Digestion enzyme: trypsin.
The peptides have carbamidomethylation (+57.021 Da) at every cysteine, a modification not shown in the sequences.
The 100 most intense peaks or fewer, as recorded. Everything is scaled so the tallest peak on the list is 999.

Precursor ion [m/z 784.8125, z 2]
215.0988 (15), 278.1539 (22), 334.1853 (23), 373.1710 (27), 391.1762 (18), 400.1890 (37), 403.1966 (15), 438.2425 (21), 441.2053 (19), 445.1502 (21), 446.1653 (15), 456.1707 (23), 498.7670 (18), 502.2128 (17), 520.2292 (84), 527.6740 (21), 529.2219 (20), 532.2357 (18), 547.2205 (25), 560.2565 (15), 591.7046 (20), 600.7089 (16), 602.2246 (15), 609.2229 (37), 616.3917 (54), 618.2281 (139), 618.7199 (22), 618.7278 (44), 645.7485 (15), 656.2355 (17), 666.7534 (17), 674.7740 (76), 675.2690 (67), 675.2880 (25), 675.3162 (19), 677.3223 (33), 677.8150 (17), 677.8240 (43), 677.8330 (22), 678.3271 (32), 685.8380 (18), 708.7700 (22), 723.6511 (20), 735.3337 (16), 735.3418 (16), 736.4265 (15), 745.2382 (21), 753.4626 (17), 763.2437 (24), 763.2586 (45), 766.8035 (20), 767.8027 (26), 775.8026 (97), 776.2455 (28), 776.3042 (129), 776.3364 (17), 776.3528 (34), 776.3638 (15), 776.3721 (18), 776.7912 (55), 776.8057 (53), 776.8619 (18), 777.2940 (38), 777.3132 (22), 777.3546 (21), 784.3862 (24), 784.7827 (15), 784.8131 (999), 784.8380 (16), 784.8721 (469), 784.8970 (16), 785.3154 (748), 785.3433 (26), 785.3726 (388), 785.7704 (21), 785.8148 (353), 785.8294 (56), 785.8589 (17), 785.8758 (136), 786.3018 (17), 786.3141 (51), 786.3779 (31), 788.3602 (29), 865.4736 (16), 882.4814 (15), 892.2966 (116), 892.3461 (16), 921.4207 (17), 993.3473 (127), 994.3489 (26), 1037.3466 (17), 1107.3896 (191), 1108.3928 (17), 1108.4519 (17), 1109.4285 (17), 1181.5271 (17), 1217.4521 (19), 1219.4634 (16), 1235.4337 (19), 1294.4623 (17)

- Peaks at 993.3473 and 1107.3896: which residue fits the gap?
  Delta = 114.0423; match: asparagine (N) (residue mass 114.0429).

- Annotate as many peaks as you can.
  - 391.1762: y3
- 520.2292: y4
- 763.2586: y5
- 892.2966: y6
- 993.3473: y7
- 1107.3896: y8
- 1235.4337: y9
- 618.2281: y9^2+
- 674.7740: y10^2+
- 677.3223: b6
- 373.1710: y3-H2O
- 502.2128: y4-H2O
- 745.2382: y5-H2O
- 1217.4521: y9-H2O
- 609.2229: y9-H2O^2+
- 788.3602: b7-H2O
- 775.8026: precursor-H2O^2+
- 776.3042: precursor-NH3^2+
- 784.8131: precursor^2+
- 618.7278: y9^2+ 13C
- 994.3489: y7 13C
- 1108.3928: y8 13C

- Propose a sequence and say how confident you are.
  YGLQNTEY[Phospho]EDEK
Probability: 99%

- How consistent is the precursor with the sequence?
  Against the calculated m/z of 784.8113, the error is +1.6 ppm.

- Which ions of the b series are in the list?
  b6.

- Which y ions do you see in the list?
  y3, y4, y5, y6, y7, y8, y9 and y10.

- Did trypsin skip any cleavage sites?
  No site was missed.